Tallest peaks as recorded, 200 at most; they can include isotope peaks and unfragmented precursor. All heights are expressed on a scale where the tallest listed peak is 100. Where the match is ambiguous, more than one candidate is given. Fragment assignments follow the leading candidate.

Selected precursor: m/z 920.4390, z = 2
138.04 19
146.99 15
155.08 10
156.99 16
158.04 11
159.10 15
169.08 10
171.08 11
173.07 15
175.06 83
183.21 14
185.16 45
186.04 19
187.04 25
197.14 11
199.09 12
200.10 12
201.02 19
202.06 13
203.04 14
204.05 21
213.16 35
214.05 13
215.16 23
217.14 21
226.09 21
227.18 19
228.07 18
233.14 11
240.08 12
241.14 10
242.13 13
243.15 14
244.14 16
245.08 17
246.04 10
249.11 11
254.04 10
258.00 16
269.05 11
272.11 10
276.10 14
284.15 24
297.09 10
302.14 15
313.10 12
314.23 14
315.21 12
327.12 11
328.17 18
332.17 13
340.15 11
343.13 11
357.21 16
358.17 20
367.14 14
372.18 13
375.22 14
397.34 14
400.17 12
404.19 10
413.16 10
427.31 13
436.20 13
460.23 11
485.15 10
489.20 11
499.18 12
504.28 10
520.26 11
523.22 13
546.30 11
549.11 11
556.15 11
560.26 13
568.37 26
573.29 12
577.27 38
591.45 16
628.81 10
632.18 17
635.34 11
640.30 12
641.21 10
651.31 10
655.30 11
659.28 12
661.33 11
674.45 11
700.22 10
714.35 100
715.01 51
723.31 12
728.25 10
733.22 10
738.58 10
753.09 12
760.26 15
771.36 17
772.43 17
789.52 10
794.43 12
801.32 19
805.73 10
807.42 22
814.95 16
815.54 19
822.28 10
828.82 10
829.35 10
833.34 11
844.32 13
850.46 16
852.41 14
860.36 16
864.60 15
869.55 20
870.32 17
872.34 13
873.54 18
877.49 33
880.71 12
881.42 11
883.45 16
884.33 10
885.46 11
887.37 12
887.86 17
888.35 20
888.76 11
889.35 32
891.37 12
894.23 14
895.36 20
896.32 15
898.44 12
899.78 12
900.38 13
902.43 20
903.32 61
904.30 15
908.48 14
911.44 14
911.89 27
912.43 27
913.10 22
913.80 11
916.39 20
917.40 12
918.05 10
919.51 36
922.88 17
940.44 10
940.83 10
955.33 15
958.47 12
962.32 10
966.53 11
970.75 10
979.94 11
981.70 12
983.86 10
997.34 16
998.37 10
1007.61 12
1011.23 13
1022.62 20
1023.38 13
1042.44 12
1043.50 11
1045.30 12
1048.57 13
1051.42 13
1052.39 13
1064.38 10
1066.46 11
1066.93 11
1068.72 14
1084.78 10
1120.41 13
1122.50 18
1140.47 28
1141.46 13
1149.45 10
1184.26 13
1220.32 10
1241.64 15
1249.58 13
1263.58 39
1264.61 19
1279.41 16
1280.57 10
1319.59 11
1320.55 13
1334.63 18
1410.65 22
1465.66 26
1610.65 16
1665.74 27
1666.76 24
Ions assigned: y1 +R 175.06; y3 +AE 375.22; y5 +AM 577.27; y8 +QYE 997.34; y9 +E(+14.02) 1140.47; y11^2 +MR 714.35; b2 +VL 213.16; b3 +A 284.15; b4 +E 413.16; b10 1263.58; b11 +A 1334.63; b12 +M 1465.66; b14 +AE 1665.74; y3-H2O 357.21; y3-NH3 358.17; y4-NH3 489.20; y5-NH3 560.26; y9-H2O 1122.50; a2 185.16; precursor-H2O^2 911.44; y8 isotope 998.37; y9 isotope 1141.46; b10 isotope 1264.61; b14 isotope 1666.76
Best match: VLAEMRE(+14.02)QYEAMAER
Posterior probability: 0.65
Also possible: VLAEMREQYE(+14.02)AMAER, probability 0.20
The site of the modification is ambiguous.
Taxon: Homo sapiens | Observed mass: 1838.863 Da

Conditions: Organism(s): Homo sapiens. ThinPrep cell pellet lysed in RapiGest, sonicated, reduced, alkylated and trypsin-digested; nanoLC on PepMap C18 with 30 min gradient; DDA top-speed HCD on Orbitrap Fusion or Fusion Lumos; Mascot search. Protein digestion was performed with trypsin. Fragments were measured at unit resolution, so match them within 0.5 m/z.